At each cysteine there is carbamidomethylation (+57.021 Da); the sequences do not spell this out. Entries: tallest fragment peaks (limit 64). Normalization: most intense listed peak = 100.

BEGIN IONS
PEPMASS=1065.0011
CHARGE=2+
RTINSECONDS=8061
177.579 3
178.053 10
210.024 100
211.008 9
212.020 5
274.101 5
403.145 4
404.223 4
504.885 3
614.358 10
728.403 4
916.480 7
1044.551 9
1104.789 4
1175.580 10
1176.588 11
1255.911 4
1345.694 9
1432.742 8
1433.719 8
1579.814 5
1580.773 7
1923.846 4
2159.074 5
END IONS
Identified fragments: 274.101 is b3, 403.145 is b4, 404.223 is y3, 614.358 is y5, 728.403 is y6, 916.480 is y8, 1044.551 is y9, 1175.580 is y10, 1176.588 is y10 M+1, 1345.694 is y12, 1432.742 is y13, 1579.814 is y14
ID: SADEFFSGLMQSTNPIQTR
Chance of being right: 0.99
Alternatives: nothing close
Precursor mass error: -0.9 ppm | Matched intensity: 35% | Backbone bonds with an ion: 11 of 18 | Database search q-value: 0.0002 | Precursor neutral mass: 2127.988 Da | Residues the ladder does not order: S1-D3, G8-L9, S12-T13, P15-I16, Q17-R19

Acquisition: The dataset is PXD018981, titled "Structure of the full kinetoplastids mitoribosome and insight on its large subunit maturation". Organisms in this study: Leishmania tarentolae and Trypanosoma cruzi cruzi. The proteins underwent trypsin digestion. Instrument | Q Exactive.